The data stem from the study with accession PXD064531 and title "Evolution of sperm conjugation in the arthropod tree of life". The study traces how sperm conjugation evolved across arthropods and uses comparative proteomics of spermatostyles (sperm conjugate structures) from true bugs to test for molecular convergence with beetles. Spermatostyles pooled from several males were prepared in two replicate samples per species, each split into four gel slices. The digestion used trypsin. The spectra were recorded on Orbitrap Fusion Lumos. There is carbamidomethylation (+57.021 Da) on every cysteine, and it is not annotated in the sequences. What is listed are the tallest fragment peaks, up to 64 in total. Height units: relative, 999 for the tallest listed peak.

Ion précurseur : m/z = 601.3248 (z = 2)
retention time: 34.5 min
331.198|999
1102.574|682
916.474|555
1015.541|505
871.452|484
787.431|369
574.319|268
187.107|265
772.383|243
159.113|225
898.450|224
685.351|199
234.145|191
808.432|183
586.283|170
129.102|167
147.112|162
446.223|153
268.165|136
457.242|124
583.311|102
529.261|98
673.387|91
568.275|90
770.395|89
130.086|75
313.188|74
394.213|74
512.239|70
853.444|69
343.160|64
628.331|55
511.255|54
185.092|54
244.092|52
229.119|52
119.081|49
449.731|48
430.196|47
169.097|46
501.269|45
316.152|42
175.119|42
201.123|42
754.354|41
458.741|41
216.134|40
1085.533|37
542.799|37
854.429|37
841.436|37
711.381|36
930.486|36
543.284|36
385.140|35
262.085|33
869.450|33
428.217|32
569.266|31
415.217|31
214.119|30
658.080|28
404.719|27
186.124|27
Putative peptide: VSVENVKDPSK (prob. 0.99)
Modifications: none
Elemental formula: C51H88N14O19
Mass error: +0.0 ppm
Matched intensity: 78%
Backbone bonds with an ion: 10 of 10
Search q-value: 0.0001
From protein: dihydrolipoyl dehydrogenase (g.22764, A0A1B6H2C0)
Observed mass: 1200.635 Da
Fragment annotation:
y1-18 129.102
y1-17 130.086
y1 147.112
a2 159.113
b2-18 169.097
int. PS 185.092
int. NV-28 186.124
b2 187.107
int. VE-28 201.123
int. NV 214.119
y2-18 216.134
int. VE 229.119
y2 234.145
int. EN 244.092
b3-18 268.165
y3-18 313.188
int. SVE 316.152
y3 331.198
int. VEN 343.160
b4 415.217
y4-18 428.217
int. SVEN 430.196
y4 446.223
y8-18^2 449.731
int. NVKD 457.242
y8^2 458.741
a5 501.269
b5-18 511.255
b5-17 512.239
b5 529.261
y5 574.319
b6 628.331
y6 673.387
y7 787.431
b8-18 853.444
b8-17 854.429
b8 871.452
y8 916.474
y9 1015.541
y10 1102.574